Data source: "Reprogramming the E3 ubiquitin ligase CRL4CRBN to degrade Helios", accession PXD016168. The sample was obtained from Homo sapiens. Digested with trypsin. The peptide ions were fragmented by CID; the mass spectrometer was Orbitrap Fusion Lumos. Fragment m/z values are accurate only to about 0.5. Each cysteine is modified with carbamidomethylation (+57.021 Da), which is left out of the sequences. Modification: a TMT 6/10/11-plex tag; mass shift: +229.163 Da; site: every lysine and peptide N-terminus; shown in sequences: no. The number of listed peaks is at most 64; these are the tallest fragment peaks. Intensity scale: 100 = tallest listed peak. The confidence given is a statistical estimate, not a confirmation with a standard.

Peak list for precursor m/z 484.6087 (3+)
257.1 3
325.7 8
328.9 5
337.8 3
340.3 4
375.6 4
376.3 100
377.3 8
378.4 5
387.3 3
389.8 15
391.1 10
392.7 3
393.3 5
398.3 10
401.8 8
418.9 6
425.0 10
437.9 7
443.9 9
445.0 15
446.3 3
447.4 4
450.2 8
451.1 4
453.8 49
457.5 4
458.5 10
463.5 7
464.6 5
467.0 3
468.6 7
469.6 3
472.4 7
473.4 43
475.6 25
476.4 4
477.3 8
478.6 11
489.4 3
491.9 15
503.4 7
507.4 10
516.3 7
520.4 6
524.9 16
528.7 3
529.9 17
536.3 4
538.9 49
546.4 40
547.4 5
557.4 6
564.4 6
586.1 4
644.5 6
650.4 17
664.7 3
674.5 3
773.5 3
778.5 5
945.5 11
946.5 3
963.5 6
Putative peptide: CLM[+15.9949]QQGIK
Match probability: 0.99
Alternatives: none close
PTMs: oxidation on M3
Chemical formula: C56[13C]8H112N14[15N]2O17S2
Calculated monoisotopic mass: 1450.8042 Da
Cleavages seen: 6 of 7
Observed mass: 1450.804 Da
Order not fixed by the main ion series: C1-L2
Matched peaks:
* 325.7 = b3++
* 337.8 = y4++
* 376.3 = y1
* 377.3 = y1 13C
* 389.8 = b4++
* 401.8 = y5++
* 445.0 = b5-H2O++
* 453.8 = b5++
* 473.4 = b6-H2O++
* 475.6 = y6++
* 489.4 = y2
* 503.4 = b2
* 529.9 = b7-H2O++
* 538.9 = b7++
* 546.4 = y3
* 547.4 = y3 13C
* 650.4 = b3
* 674.5 = y4
* 778.5 = b4
* 945.5 = b6-H2O
* 963.5 = b6